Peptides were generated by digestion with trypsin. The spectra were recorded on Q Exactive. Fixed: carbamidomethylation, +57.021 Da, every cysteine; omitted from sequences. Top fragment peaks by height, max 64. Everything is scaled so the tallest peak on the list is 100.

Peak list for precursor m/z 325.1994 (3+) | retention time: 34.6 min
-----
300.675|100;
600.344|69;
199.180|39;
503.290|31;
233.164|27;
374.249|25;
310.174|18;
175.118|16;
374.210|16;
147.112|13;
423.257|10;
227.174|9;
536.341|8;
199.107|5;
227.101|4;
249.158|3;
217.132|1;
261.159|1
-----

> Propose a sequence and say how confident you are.
LLFPEAKR
Match confidence: high
Alternatives: none close

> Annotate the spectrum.
175.12,y1
503.29,y4
300.68,y5^2
374.21,y6^2
227.17,b2
600.34,b5
199.18,a2
199.11,internal PE-CO
227.10,internal PE
233.16,internal LF-CO
261.16,internal LF

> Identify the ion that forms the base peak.
The signal at m/z 300.675 corresponds to y5^2, namely the last 5 residues (PEAKR), charge 2+.